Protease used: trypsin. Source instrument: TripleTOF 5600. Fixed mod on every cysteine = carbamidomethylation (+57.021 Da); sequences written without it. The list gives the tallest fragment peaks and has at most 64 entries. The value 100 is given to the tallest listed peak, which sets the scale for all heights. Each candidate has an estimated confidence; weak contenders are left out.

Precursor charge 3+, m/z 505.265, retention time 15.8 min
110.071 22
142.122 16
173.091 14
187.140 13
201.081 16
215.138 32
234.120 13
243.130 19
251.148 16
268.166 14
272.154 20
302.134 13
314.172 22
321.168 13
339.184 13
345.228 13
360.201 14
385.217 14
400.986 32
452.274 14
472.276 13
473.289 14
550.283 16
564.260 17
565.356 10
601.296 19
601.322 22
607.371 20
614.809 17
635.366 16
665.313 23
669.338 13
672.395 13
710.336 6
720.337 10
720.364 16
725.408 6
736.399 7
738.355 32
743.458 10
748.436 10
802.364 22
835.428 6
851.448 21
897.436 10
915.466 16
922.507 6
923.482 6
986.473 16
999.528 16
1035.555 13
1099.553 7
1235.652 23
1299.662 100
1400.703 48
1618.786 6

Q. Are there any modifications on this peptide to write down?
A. Yes. Modification entry: oxidation on M11.

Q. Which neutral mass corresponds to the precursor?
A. Using (m/z − 1.00728) × 3, the mass is 1512.773 Da.

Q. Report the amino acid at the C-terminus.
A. Arginine, R.

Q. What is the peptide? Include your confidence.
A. LTAEIALHTGM(ox)ANR
Confidence in the match: confident

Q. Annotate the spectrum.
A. y12 (1299.662), y13 (1400.703), b2 (215.138), y12-CH4SO (1235.652), y6 (665.313), internal AEI (314.172), y7 (802.364), immonium H (110.071), y8-CH4SO (851.448), y5 (564.260), y11^2 (614.809), y10^2 (550.283), y9 (986.473), b3-H2O (268.166), y3 (360.201), a2 (187.140), internal TAE (302.134), y8-H2O (897.436), y10 (1099.553)

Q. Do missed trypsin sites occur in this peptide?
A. None present.

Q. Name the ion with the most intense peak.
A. The identity of the m/z 1299.662 peak is y12: the last 12 residues (AEIALHTGMANR), charge 1+.

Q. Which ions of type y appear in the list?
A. y3, y5, y6, y7, y9, y10, y11, y12 and y13.